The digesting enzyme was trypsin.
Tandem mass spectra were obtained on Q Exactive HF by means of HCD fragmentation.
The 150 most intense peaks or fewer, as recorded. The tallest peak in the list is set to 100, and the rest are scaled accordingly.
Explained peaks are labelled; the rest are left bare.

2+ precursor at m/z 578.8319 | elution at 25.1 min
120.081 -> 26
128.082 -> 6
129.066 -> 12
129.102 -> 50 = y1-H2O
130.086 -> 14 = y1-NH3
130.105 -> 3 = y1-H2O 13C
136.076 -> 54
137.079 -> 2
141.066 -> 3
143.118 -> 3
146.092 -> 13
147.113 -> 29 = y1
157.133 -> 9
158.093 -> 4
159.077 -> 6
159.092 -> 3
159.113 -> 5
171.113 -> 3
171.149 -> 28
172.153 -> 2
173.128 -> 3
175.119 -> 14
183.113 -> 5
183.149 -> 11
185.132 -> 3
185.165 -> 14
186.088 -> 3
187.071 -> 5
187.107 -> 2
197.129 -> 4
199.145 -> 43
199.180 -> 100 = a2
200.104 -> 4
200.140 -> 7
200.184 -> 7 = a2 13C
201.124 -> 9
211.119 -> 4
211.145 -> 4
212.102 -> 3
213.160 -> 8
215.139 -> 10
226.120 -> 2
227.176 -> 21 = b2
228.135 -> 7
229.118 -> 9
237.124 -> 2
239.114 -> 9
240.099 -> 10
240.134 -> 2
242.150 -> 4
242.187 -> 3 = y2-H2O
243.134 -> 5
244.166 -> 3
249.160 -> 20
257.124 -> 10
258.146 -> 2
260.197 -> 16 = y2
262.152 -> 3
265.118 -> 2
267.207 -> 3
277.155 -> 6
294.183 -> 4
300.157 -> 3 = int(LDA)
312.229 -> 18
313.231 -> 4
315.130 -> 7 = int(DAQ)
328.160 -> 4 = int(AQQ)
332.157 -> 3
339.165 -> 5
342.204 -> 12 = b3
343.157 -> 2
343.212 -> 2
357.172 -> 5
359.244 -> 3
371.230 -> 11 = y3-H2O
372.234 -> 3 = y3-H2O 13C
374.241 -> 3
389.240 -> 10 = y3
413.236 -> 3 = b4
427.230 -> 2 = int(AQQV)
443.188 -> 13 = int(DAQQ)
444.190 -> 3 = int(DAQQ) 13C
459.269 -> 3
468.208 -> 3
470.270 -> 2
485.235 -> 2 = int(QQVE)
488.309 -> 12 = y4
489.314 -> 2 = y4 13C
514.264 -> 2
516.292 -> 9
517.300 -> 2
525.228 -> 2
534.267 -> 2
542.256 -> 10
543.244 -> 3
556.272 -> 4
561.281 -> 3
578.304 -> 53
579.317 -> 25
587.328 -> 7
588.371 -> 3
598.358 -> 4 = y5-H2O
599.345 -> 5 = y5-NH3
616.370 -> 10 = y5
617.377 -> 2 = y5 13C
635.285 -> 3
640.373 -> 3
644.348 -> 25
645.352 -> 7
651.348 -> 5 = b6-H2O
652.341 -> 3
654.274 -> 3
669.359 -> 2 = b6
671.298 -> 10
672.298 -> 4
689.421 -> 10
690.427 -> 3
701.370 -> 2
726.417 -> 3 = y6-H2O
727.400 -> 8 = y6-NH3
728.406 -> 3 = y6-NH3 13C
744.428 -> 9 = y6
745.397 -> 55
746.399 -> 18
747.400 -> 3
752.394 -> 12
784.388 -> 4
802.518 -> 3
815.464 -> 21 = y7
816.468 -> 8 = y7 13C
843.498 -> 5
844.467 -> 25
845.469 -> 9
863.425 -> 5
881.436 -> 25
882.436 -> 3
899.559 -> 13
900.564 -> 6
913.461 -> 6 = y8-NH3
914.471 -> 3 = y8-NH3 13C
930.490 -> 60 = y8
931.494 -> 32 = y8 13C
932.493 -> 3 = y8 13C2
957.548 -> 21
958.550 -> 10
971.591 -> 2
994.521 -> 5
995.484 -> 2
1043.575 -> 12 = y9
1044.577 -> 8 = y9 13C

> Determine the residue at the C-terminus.
That is lysine (K).

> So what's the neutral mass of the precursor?
1155.649 Da, i.e. (m/z − 1.00728) × 2.

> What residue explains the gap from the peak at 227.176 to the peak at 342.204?
The spacing of 115.028 matches aspartate (D), whose residue mass is 115.027.

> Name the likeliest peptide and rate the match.
LLDAQQVEIK [firm]

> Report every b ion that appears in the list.
b2, b3, b4 and b6.

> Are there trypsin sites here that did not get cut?
No site was missed.

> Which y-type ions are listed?
y1, y2, y3, y4, y5, y6, y7, y8 and y9.